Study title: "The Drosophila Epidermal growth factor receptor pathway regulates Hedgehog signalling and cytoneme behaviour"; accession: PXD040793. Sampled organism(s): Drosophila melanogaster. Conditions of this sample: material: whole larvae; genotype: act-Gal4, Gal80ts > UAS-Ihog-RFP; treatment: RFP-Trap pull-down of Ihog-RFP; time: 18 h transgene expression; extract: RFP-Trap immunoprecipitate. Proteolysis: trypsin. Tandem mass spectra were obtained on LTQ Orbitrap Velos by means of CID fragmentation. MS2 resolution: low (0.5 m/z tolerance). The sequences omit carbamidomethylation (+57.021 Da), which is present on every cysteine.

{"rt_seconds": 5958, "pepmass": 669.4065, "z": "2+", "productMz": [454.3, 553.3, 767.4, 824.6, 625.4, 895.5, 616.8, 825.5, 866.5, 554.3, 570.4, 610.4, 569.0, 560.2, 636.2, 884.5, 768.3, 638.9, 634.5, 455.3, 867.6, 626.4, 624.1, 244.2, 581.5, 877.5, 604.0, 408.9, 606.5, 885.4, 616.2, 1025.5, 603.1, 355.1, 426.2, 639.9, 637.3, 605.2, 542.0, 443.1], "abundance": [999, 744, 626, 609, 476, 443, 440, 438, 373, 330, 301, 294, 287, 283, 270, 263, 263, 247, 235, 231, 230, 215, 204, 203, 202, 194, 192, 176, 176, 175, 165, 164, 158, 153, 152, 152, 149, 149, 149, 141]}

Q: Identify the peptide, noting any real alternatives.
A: SLLEAGTIVPLPK
Certainty: 99%
Alternatives: none

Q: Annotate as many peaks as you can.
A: y2 = 244.2 | b4-NH3 = 426.2 | b4 = 443.1 | y4 = 454.3 | y4 isotope = 455.3 | y5 = 553.3 | y5 isotope = 554.3 | y7 = 767.4 | y7 isotope = 768.3 | y8 = 824.6 | b9-H2O = 866.5 | b9-H2O isotope = 867.6 | b9 = 884.5 | b9 isotope = 885.4 | y9 = 895.5

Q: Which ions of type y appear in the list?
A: y2, y4, y5, y7, y8 and y9.